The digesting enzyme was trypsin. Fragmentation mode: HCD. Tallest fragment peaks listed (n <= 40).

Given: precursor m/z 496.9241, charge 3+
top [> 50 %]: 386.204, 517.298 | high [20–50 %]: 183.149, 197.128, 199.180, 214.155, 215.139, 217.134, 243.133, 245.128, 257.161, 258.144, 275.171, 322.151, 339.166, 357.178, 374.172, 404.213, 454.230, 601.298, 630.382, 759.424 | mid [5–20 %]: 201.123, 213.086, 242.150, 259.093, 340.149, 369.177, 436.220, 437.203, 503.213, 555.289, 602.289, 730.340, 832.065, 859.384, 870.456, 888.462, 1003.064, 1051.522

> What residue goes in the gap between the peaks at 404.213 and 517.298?
The two peaks differ by 113.085; this matches leucine or isoleucine (L/I), residue mass 113.084.

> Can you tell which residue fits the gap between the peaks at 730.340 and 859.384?
The interval measures 129.044 and matches glutamate (E), residue mass 129.043.

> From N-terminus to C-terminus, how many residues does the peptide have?
Residue count: 12.

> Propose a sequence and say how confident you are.
QIDPFEEILEQK
Probability: 0.99

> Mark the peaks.
275.171 y2; 404.213 y3; 517.298 y4; 630.382 y5; 759.424 y6; 888.462 y7; 242.150 b2; 357.178 b3; 454.230 b4; 601.298 b5; 730.340 b6; 859.384 b7; 257.161 y2-18; 258.144 y2-17; 386.204 y3-18; 870.456 y7-18; 339.166 b3-18; 340.149 b3-17; 436.220 b4-18; 437.203 b4-17; 214.155 a2; 213.086 DP internal; 215.139 EI-28 internal; 217.134 PF-28 internal; 243.133 EI internal; 245.128 PF internal; 259.093 EE internal; 374.172 PFE internal; 503.213 PFEE internal

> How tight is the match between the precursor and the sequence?
Since the calculated m/z is 496.9242, the error works out to -0.2 ppm.